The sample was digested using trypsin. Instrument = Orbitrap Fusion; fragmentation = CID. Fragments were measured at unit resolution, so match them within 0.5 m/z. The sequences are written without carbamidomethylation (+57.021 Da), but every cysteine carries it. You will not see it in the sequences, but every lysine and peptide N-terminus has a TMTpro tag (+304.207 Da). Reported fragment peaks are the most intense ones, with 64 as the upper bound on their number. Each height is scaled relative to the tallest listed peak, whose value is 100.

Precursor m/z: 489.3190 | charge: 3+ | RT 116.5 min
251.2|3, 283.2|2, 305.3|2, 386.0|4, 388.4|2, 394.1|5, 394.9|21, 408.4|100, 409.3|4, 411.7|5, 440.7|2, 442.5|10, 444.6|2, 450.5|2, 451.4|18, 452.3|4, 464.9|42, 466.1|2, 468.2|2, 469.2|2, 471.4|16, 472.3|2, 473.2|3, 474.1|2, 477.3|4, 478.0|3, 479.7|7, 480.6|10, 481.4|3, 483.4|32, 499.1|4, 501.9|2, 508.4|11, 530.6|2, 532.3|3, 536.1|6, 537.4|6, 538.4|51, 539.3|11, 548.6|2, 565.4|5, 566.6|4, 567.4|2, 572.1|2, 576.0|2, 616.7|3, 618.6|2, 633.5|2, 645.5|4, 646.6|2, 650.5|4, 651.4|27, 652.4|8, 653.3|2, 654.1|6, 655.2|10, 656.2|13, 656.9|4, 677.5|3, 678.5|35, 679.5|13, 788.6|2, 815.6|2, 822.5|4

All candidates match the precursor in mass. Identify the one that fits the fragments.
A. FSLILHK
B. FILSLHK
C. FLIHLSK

FLIHLSK, candidate C. Counting the matched b and y ions gives 5 for A, 7 for B and 11 for C.

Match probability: 0.99
Peak assignments: {"y4²⁺": 394.9, "b4²⁺": 408.4, "y5-H2O²⁺": 442.5, "y1": 451.4, "b5²⁺": 464.9, "prec-H2O³⁺": 483.4, "a2": 537.4, "y2": 538.4, "y2+i": 539.3, "b2": 565.4, "y3-H2O": 633.5, "a3": 650.5, "y3": 651.4, "y3+i": 652.4, "b3": 678.5, "b3+i": 679.5}